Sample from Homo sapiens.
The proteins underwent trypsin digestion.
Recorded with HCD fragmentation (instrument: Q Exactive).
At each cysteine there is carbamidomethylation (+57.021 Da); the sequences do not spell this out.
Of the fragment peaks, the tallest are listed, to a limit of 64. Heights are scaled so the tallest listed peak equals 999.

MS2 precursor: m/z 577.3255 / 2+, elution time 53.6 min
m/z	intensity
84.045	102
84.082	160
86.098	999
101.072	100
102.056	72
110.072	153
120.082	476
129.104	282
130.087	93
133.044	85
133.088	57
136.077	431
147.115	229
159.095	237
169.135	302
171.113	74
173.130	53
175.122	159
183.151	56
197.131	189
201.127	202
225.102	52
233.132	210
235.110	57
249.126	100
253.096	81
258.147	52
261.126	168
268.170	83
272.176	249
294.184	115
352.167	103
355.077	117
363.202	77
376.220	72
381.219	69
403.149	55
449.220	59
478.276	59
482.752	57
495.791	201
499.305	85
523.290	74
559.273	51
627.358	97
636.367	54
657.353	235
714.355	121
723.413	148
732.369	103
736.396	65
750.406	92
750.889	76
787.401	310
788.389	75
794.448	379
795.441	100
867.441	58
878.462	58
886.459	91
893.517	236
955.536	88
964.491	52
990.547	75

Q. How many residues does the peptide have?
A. 10 amino acid residues.

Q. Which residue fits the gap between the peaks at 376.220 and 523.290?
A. Gap 147.070: phenylalanine (F), residue mass 147.068.

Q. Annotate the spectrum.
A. immonium Q-NH3 = 84.045; immonium K-NH3 = 84.082; immonium L/I = 86.098; immonium Q = 101.072; immonium F = 120.082; y1-H2O+ = 129.104; y1-NH3+ = 130.087; immonium Y = 136.077; y1+ = 147.115; internal PV-CO = 169.135; internal VA = 171.113; internal SL-CO = 173.130; internal PV = 197.131; internal SL = 201.127; a2+ = 233.132; internal FT = 249.126; y2-NH3+ = 258.147; b2+ = 261.126; internal PVA = 268.170; y3+ = 376.220; y9++ = 495.791; y4+ = 523.290; y5+ = 636.367; y6+ = 723.413; y7+ = 794.448; y8+ = 893.517; y9+ = 990.547

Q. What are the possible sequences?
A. {"YPVASLFTQK": 0.99}

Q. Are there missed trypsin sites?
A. It has none.

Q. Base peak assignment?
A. At m/z 86.098: immonium L/I, corresponding to the immonium ion of leucine or isoleucine.

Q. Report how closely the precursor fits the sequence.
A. That is an error of +16.1 ppm, since the calculated m/z is 577.3162.